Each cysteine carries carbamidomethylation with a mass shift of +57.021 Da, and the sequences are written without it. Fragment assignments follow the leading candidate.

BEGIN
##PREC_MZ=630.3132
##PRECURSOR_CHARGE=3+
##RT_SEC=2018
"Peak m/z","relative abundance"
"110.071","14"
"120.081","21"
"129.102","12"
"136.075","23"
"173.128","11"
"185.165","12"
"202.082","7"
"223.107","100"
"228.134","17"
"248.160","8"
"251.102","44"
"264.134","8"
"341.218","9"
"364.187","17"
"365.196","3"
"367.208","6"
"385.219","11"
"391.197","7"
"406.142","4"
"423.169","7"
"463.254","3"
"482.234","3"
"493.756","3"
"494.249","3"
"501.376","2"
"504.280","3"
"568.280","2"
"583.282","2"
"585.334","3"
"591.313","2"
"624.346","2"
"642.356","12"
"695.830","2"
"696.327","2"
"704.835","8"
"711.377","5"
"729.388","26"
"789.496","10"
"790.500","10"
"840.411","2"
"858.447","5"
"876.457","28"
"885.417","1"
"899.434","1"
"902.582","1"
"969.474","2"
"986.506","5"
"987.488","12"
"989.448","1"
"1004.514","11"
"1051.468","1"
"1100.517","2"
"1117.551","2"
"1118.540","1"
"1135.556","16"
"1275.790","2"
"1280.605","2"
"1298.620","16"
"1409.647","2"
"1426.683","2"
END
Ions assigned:
* 223.107 = a2
* 251.102 = b2
* 876.457 = y8
* 729.388 = y7
* 136.075 = immonium Y
* 120.081 = immonium F
* 228.134 = internal-VQ
* 364.187 = b3
* 1298.620 = y11
* 1135.556 = y10
* 110.071 = immonium H
* 129.102 = y1-H2O
* 642.356 = y6
* 987.488 = y9-NH3
* 1004.514 = y9
* 385.219 = y3
* 341.218 = internal-LVQ
* 704.835 = y12-H2O++
* 248.160 = y2
* 391.197 = internal-VQY
* 423.169 = internal-QYM
* 367.208 = y3-H2O
* 858.447 = y8-H2O
* 986.506 = y9-H2O
* 711.377 = y7-H2O
* 493.756 = y9-H2O++
* 463.254 = b4
* 494.249 = y9-NH3++
* 365.196 = y7++
* 585.334 = y5
* 504.280 = internal-YLVQ
* 624.346 = y6-H2O
* 1409.647 = y12-NH3
* 1117.551 = y10-H2O
* 1426.683 = y12
* 568.280 = y10++
* 591.313 = b5
* 1280.605 = y11-H2O
* 885.417 = b7
Sequences that fit:
* SYLVQYMQFSGSLHTK, 99%
PTMs: none
Molecular formula: C86H129N21O25S
Cleavages seen: 12 of 15
Organism: Homo sapiens

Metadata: The sample was taken from Homo sapiens. The sample was digested using trypsin. Which fragmentation method? HCD.